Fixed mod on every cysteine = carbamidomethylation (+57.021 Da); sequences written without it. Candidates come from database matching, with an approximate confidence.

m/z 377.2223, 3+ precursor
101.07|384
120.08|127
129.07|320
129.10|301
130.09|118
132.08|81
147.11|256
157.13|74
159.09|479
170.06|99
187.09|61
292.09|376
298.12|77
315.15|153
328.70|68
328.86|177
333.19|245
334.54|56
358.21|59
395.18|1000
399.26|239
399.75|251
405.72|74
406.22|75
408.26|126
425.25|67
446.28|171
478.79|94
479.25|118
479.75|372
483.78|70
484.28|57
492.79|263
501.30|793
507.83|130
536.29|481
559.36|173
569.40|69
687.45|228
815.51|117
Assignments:
147.11 y_1
333.19 y_2
446.28 y_3
559.36 y_4
687.45 y_5
815.51 y_6
408.26 y_6^2
501.30 y_7^2
334.54 y_7^3
358.21 y_8^3
129.07 b_2
315.15 b_3
129.10 y_1-H2O
130.09 y_1-NH3
399.75 y_6-NH3^2
492.79 y_7-NH3^2
101.07 a_2
159.09 immonium W
Call: GAWQKLLWK
ID confidence: firm
Calculated monoisotopic mass: 1128.6444 Da
Mass error: +0.6 ppm
Share of listed intensity explained: 53%

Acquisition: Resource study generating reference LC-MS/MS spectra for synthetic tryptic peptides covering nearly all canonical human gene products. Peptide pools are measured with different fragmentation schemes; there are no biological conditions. Sample details: run type: standard. Frag. method: HCD. Source: synthetic peptides.